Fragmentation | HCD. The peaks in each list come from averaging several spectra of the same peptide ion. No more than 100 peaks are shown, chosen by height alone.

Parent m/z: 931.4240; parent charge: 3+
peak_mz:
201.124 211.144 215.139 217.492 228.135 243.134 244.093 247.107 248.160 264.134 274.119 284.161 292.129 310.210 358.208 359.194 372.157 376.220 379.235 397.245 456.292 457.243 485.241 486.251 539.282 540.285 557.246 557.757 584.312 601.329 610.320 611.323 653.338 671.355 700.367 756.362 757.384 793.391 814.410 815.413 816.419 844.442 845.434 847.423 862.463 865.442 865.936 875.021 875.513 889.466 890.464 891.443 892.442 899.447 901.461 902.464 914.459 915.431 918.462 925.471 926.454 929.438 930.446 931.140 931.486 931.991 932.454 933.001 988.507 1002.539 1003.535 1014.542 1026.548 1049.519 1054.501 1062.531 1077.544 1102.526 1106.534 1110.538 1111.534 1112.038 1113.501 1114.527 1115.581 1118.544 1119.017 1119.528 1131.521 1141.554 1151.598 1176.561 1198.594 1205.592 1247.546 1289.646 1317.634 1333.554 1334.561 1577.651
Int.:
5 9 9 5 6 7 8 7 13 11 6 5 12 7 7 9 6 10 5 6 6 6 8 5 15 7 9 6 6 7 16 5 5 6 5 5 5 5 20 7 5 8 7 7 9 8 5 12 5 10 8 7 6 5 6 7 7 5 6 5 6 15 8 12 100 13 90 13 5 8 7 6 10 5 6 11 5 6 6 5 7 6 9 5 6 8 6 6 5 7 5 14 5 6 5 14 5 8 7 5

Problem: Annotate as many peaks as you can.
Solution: 248.160 [y2], 264.134 [a2], 274.119 [b2-H2O], 292.129 [b2], 310.210 [int. PIV], 358.208 [y3-H2O], 359.194 [y3-NH3], 372.157 [b3-NH3], 376.220 [y3], 397.245 [int. PIVS], 485.241 [b4-NH3], 486.251 [b4-NH3 13C], 539.282 [y4], 540.285 [y4 13C], 584.312 [b5-NH3], 601.329 [b5], 610.320 [y5], 611.323 [y5 13C], 757.384 [y6], 814.410 [y7], 815.413 [y7 13C], 816.419 [y7 13C2], 929.438 [y8], 930.446 [y8 13C], 1198.594 [b11-NH3], 1577.651 [y13]

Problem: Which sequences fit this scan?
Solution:
1) QYPIVSIEDGLDESD[+15.9949]WDGFAYQTK - 99%

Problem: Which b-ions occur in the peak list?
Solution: b2 and b5.

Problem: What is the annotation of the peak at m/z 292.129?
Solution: m/z 292.129 is identified as b2, representing the first 2 residues (QY), charge 1+.

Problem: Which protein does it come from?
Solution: Enolase (eno, P0A6P9), residues 283 to 306.

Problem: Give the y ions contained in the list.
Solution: y2, y3, y4, y5, y6, y7, y8 and y13.